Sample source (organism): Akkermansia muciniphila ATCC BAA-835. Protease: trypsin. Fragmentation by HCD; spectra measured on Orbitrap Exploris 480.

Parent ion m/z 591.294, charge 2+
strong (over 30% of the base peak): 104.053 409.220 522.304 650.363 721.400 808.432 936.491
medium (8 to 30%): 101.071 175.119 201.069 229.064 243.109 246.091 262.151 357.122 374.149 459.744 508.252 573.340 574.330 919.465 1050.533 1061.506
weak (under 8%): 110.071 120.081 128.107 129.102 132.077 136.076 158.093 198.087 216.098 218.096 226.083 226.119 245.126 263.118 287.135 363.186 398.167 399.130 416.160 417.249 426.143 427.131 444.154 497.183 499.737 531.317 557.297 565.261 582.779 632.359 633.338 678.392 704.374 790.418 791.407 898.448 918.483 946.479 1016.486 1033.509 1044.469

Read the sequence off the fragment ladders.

With m/z 591.294 and charge 2+, the precursor has a neutral mass of 1180.573 Da.

y-ion series, C-terminus onward, starting at 19.018 (water plus a proton):
y1 175.119: +156.101 = R
y2 262.151: +87.032 = S
y3 409.220: +147.069 = F
y4 522.304: +113.084 = L/I
y5 650.363: +128.059 = Q
y6 721.400: +71.037 = A
y7 808.432: +87.032 = S
y8 936.491: +128.059 = Q
y9 1050.533: +114.042 = N
Interval from the last y ion to the full peptide (MH+): 131.05 = M

b fragments, read from the N-terminus, starting with one proton (1.007):
b2 246.091: +245.084 = perhaps M + N (order unknown)
b3 374.149: +128.058 = Q

Assigned peptide MNQSAQLFSR, theoretical mass 1180.566 Da. The mass differences alone cannot distinguish L from I.

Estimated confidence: firm
Peak labels: 101.071 = imm Q, 104.053 = imm M, 120.081 = imm F, 158.093 = y1-NH3, 175.119 = y1, 198.087 = QS-H2O internal, 216.098 = QS internal, 218.096 = a2, 229.064 = b2-NH3, 243.109 = NQ internal, 245.126 = y2-NH3, 246.091 = b2, 262.151 = y2, 287.135 = QSA internal, 357.122 = b3-NH3, 374.149 = b3, 409.220 = y3, 444.154 = b4-NH3, 459.744 = y8-H2O++, 522.304 = y4, 582.779 = parent-NH3++, 633.338 = y5-NH3, 650.363 = y5, 704.374 = y6-NH3, 721.400 = y6, 790.418 = y7-H2O, 791.407 = y7-NH3, 808.432 = y7, 918.483 = y8-H2O, 919.465 = y8-NH3, 936.491 = y8, 1033.509 = y9-NH3, 1050.533 = y9